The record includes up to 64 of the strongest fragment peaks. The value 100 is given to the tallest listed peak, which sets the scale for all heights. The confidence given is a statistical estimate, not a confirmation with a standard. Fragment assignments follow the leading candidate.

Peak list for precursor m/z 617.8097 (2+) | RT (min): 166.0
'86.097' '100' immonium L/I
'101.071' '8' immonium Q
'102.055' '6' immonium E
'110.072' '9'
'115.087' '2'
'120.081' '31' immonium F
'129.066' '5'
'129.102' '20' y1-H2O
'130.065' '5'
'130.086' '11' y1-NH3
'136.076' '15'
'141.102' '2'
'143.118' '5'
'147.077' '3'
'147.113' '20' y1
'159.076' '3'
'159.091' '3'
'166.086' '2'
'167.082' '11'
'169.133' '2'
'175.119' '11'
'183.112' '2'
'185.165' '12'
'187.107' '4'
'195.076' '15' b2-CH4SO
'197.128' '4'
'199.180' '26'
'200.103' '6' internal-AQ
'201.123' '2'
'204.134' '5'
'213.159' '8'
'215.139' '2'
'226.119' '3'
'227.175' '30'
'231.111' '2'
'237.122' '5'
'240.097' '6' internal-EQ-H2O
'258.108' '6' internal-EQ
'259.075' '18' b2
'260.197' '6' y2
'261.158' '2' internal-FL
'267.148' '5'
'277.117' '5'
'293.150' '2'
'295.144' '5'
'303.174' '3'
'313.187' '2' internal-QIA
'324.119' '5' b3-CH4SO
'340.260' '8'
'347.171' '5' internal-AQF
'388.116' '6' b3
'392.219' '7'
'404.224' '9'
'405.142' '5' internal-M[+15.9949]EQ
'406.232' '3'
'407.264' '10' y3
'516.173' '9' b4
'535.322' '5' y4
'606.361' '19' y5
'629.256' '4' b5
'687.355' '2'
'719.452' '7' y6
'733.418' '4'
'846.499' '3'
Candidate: [-17.0265]-QM[+15.9949]EQIAQFLK, almost certain, 99%
PTMs: cyclisation to pyroglutamate on the N-terminus and oxidation on M2
Molecular formula: C55H87N13O17S
Monoisotopic mass: 1233.6064 Da
Share of listed intensity explained: 58%
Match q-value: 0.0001
Organism: Taeniopygia guttata
Observed mass: 1233.605 Da

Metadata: In terms of species, the sample is from Taeniopygia guttata. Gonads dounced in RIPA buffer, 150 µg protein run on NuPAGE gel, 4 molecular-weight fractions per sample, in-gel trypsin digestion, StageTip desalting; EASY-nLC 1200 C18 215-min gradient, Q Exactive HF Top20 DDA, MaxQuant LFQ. Protease: trypsin. Fragmentation | HCD.